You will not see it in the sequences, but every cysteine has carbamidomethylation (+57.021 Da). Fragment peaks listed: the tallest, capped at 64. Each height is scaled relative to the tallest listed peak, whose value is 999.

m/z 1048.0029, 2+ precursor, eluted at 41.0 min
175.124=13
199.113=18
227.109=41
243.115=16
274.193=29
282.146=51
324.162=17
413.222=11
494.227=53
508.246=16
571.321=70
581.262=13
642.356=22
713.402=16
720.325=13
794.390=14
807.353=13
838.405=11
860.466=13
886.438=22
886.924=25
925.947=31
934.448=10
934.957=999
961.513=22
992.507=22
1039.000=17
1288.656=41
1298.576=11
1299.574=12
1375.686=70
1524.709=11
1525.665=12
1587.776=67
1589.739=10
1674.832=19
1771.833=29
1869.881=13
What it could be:
  PEPPSPDSPTETFAAPAEVR	99%
PTMs: none
Molecular formula: C92H139N23O33
Calculated mass: 2093.9906 Da
Share of listed intensity explained: 86%
Bond coverage: 10 of 19
Protein: Spindlin interactor and repressor of chromatin-binding protein (SPINDOC, Q9BUA3)
Location: 244-263
Neutral mass: 2093.991 Da
Residues the ladder does not order: P1-E2, P4-S5, P6-D7, P9-E11, P16-R20
Fragment ions: 282.146 (internal PPS) | 324.162 (b3) | 494.227 (internal PPSPD) | 508.246 (b5) | 571.321 (y5) | 581.262 (internal PPSPDS) | 642.356 (y6) | 713.402 (y7) | 720.325 (b7) | 794.390 (y15(2+)) | 807.353 (b8) | 860.466 (y8) | 886.438 (y17(2+)) | 925.947 (y18-H2O(2+)) | 934.957 (y18(2+)) | 961.513 (y9) | 1039.000 (parent-H2O(2+)) | 1288.656 (y12) | 1375.686 (y13) | 1524.709 (b15) | 1587.776 (y15) | 1771.833 (y17)

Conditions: Taxonomy: Homo sapiens. How were the ions fragmented? By HCD.